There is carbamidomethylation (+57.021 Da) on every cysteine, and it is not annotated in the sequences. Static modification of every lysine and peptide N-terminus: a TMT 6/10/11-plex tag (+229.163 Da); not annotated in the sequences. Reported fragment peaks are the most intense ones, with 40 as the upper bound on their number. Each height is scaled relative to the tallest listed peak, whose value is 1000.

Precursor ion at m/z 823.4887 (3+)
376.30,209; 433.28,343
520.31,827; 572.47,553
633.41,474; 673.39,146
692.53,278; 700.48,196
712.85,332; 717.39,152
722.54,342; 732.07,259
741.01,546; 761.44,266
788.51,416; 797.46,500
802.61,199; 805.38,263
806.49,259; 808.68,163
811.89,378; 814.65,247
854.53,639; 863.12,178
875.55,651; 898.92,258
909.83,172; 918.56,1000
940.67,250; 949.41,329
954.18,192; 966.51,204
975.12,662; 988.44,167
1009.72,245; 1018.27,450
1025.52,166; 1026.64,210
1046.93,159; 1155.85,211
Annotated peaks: y1+ (376.30), y2+ (433.28), y3+ (520.31), y4+ (633.41), b2+ (700.48), b10-H2O++ (732.07), b10++ (741.01), y5+ (761.44), b11-H2O++ (788.51), b11++ or b3+ (797.46), b12++ (854.53), y6+ (875.55), b13++ (918.56), b14-NH3++ or b14-H2O++ (966.51), b14++ (975.12), b15-H2O++ (1009.72), b16++ (1046.93)
Peptide: LKPFFGGSTSINQISGK 99%
Modified residues: only the fixed ones
Formula: C105[13C]12H189N24[15N]3O30
Share of listed intensity explained: 56%
Bonds covered: 8 of 16
Protein's organism: Homo sapiens
Measured neutral mass: 2467.444 Da

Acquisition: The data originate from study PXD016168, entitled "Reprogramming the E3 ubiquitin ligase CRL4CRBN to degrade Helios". The sample comes from Homo sapiens. Conditions of this sample: run type: fraction series; strain: Jurkat; material: cells; health: T-cell acute lymphoblastic leukemia cell line; time: 4 hours; tmt channels: vehicle (DMSO) x3, ALV1 1 µM, ALV2 1 µM; fraction: 8. Digestion enzyme: trypsin. Instrument = Orbitrap Fusion Lumos; fragmentation = CID. Fragments were measured at unit resolution, so match them within 0.5 m/z.